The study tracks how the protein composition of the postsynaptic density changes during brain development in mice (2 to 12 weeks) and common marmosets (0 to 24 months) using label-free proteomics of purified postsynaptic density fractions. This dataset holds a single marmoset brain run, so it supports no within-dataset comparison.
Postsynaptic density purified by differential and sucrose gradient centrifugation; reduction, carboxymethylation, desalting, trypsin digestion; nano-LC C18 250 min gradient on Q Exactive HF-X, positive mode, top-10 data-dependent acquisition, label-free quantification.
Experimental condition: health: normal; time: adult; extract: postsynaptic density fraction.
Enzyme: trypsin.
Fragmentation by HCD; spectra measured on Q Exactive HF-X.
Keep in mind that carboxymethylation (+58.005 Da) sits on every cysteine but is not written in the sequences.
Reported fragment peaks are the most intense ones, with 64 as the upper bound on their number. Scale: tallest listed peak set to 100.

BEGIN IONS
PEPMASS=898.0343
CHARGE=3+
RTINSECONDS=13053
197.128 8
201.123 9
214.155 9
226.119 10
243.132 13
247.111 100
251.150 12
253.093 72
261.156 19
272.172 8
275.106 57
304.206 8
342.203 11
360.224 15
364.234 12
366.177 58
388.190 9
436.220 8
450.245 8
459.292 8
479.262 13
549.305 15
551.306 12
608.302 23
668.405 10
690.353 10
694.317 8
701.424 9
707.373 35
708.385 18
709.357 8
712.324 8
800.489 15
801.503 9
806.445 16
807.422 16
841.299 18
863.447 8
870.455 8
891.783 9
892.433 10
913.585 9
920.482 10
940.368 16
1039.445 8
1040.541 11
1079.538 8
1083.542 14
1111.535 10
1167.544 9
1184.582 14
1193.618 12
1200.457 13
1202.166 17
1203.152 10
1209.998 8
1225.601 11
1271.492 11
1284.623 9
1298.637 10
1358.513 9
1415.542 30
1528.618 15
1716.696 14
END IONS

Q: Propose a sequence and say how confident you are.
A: CILCGEQLGMLGSACVVCEDCKK [0.99]

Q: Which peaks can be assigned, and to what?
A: 436.220 [y3 +CKK] | 841.299 [y6 +CED] | 940.368 [y7 +V] | 1039.445 [y8 +V] | 1200.457 [y9 +C] | 1271.492 [y10 +A] | 1358.513 [y11 +S] | 1415.542 [y12 +G] | 1528.618 [y13 +L] | 1716.696 [y15 +GM] | 275.106 [b2 +CI] | 388.190 [b3 +L] | 247.111 [a2]
Probably co-isolated: DHIIEVVGSSM(ox)PLIGDHQDEDKQLIVELVVNK (4+), giving 253.093 [b2] | 261.156 [y2] | 360.224 [y3] | 366.177 [b3] | 459.292 [y4] | 479.262 [b4] | 608.302 [b5] | 707.373 [b6] | 800.489 [y7]